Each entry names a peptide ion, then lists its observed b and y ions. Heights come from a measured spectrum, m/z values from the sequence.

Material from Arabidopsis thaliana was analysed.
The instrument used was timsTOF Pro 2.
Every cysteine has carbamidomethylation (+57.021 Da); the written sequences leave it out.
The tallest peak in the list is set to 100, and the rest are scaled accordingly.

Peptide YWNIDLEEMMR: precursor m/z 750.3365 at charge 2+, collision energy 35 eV
306.159 40 y2
350.150 33 b2
464.193 100 b3
566.242 30 y4
577.277 15 b4
692.304 15 b5
695.285 22 y5
805.388 29 b6
808.369 61 y6
923.396 43 y7
1036.480 33 y8
1150.523 16 y9

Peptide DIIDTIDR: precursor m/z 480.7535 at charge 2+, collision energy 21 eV
342.202 59 b3
403.230 36 y3
504.278 38 y4
619.305 63 y5
732.389 100 y6
845.473 56 y7

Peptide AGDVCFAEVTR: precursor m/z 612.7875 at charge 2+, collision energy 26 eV
276.167 54 y2
343.161 31 b4
375.235 57 y3
503.192 5 b5
504.278 44 y4
575.315 100 y5
650.260 30 b6
722.383 65 y6
882.414 54 y7
981.482 27 y8
1153.531 33 y10

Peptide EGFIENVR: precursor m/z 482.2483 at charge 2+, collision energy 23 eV
388.230 89 y3
517.273 100 y4
630.357 97 y5
777.425 58 y6
834.447 75 y7

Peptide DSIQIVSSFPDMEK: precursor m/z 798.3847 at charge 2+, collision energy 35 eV
316.150 79 b3
444.209 39 b4
557.293 38 b5
619.276 100 y5
656.361 28 b6
766.344 33 y6
853.376 55 y7
940.408 55 y8
1039.476 73 y9
1152.561 49 y10